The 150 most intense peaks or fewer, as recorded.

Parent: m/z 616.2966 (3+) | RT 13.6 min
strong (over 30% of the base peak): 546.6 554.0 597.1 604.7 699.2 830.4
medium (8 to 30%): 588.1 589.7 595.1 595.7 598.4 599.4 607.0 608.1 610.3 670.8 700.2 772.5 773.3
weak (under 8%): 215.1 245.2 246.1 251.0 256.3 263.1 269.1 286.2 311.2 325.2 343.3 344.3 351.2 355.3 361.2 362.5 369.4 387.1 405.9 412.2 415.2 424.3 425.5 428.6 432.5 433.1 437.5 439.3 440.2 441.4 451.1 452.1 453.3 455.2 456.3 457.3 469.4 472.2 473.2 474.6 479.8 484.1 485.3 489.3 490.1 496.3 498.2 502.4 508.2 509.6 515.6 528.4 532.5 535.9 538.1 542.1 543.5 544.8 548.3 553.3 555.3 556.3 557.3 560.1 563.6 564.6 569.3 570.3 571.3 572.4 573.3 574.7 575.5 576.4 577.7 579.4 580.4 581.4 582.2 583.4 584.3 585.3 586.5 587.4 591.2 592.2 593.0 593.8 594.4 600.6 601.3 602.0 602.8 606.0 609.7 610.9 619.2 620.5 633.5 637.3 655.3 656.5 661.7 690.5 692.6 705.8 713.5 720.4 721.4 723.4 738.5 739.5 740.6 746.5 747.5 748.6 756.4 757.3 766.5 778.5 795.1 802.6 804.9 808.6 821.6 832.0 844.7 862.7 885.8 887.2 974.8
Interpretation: STDM[+15.9949]GFTPPSSPPTRPR (confidence 99%)
Modifications: oxidation on M4 | Molecular formula: C78H123N23O27S | Calculated mass: 1845.8679 Da | Intensity explained: 37% | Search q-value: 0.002 | Protein's organism: Mus musculus | Precursor neutral mass: 1845.868 Da
Ions assigned:
* 451.1 = b4
* 452.1 = b4 isotope
* 508.2 = b5
* 546.6 = y10^2
* 554.0 = b11-H2O^2 or y15^3
* 597.1 = y11^2
* 610.3 = precursor-H2O^3
* 655.3 = b6
* 670.8 = y12^2
* 699.2 = y13^2
* 756.4 = b7
* 757.3 = b7 isotope
* 772.5 = y14^2

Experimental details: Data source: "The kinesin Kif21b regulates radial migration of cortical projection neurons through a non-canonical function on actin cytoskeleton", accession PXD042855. This sample is of Mus musculus origin. The study examines how the kinesin Kif21b controls radial migration of cortical projection neurons, including a role on the actin cytoskeleton. Kif21b was immunoprecipitated from embryonic day 18 mouse cortex, alongside control IgG, to identify interacting proteins by LC-MS/MS. Runs fall into two acquisition batches. Sample details: material: brain cortex; time: embryonic day 18. Digestion protease: trypsin. The instrument in this experiment was Orbitrap Exploris 480; ions were fragmented by CID. Expect fragment mass errors of up to 0.5 m/z.